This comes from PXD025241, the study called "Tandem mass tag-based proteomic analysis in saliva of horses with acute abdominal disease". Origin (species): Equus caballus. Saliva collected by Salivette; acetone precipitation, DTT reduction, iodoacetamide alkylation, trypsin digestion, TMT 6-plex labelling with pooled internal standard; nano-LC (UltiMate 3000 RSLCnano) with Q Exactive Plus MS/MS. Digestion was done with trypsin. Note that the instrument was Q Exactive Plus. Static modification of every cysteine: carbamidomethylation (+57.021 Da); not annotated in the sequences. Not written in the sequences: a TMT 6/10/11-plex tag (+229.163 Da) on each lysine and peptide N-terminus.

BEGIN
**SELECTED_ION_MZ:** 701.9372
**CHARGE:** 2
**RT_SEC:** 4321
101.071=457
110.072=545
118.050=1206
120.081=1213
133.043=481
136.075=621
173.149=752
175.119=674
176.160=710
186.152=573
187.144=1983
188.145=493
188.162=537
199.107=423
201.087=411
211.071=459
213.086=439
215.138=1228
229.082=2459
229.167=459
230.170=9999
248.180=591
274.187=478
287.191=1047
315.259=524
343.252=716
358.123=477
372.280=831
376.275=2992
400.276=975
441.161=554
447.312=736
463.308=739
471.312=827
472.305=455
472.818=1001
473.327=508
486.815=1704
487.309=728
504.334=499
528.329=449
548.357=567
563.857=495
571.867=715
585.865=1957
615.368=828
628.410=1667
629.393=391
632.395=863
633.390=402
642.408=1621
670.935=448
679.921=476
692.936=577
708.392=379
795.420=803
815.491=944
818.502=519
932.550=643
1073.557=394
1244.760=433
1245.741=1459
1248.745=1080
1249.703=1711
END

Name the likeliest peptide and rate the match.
{"GLAGSKPTIT": "confident, 99%"}

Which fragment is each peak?
  230.170 cleaved tag
  585.865 b8^2+
  486.815 b6^2+
  642.408 b9^2+
  215.138 y2-18
  287.191 b1
  400.276 b2
  372.280 a2
  615.368 b5
  471.312 b3
  932.550 y7
  692.936 precursor-18^2+
  528.329 b4